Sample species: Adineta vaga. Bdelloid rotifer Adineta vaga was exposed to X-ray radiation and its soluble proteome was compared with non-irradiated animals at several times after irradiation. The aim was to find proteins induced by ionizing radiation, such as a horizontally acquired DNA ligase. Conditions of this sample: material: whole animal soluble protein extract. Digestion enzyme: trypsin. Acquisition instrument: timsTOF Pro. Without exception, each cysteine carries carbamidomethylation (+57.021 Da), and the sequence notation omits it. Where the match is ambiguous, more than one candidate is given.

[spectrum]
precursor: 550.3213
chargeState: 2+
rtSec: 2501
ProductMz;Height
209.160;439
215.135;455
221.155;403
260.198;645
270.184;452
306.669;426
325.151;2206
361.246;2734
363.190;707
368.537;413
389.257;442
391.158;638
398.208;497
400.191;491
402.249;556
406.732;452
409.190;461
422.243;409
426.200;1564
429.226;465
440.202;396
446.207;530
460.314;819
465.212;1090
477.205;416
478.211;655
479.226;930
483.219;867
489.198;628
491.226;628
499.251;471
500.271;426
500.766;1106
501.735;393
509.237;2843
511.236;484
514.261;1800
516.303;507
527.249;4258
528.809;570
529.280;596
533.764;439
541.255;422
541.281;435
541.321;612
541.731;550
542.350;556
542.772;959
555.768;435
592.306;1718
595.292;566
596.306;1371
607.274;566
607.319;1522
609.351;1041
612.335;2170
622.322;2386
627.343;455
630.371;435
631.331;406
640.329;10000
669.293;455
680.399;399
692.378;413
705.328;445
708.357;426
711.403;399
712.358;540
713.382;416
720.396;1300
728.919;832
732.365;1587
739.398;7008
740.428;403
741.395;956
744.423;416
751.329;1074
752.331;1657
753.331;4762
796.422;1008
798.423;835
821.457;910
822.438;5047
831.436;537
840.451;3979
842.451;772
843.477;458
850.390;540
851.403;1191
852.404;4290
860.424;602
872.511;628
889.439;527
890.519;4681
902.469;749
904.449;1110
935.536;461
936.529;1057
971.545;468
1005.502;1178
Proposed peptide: not identified